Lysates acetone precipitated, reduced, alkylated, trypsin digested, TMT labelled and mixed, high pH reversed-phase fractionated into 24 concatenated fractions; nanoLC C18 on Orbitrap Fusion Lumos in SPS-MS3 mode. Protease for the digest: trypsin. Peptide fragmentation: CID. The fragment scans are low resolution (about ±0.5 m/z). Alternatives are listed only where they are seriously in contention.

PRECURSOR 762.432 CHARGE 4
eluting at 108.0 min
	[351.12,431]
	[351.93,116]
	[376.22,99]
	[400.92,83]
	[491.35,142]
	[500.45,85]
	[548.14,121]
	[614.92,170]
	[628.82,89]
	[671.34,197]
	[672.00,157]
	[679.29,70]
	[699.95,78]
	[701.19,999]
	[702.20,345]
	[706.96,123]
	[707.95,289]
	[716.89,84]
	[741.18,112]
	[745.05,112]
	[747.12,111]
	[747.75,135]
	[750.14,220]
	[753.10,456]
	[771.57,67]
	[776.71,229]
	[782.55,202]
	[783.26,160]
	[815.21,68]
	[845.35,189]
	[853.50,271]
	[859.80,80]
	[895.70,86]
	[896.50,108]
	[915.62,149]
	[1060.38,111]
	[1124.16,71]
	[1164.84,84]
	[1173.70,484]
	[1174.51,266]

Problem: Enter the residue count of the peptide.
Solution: The peptide is 24 residues long.

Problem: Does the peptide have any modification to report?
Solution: Yes. Reportable: a TMT 6/10/11-plex tag on the N-terminus and a TMT 6/10/11-plex tag on K24.

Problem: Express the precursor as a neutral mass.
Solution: Subtract 1.00728 from the m/z and multiply the result by 4: 3045.699 Da.

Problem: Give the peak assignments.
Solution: 376.22 y1; 701.19 y4; 351.12 y4++; 628.82 y10++; 679.29 y11++; 707.95 y12++; 771.57 y13++; 853.50 y14++; 753.10 b11++; 845.35 b13++; 895.70 b14++; 1060.38 b18++; 1173.70 b20++; 491.35 y2 or y7-H2O++; 783.26 b5-NH3 or y5-NH3; 702.20 y4 isotope

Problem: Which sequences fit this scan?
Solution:
1) (tmt)-LSLEQLSLDLYQGTGSLAQVPLDK(tmt) 99%

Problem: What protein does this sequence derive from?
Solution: Autophagy-related protein 2 homolog B (Atg2b, Q80XK6), residues 30 to 53.

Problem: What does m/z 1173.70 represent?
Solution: Identity of m/z 1173.70: b20++ - the first 20 residues (LSLEQLSLDLYQGTGSLAQV), charge 2+.